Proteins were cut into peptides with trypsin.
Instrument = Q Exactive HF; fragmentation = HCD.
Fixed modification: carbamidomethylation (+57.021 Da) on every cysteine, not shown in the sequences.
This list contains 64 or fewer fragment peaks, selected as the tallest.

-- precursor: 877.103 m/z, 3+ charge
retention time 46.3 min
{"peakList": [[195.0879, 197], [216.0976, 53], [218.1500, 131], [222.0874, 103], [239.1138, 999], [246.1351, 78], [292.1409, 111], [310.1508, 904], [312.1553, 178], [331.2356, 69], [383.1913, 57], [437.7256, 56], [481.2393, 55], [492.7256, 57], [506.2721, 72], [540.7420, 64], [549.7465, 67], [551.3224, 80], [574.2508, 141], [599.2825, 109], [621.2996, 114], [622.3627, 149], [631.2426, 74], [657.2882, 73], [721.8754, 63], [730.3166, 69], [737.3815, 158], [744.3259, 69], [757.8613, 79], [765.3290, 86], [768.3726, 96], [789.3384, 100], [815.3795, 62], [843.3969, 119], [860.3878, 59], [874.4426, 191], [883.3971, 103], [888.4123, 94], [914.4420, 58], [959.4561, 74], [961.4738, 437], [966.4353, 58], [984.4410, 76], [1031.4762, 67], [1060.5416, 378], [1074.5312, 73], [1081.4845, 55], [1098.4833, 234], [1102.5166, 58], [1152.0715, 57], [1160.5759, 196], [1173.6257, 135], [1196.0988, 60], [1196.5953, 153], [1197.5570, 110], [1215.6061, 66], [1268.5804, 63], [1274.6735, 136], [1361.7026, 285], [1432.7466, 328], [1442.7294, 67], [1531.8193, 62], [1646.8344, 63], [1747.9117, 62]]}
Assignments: none made
Proposed sequence: no reliable match
Measured neutral mass: 2628.287 Da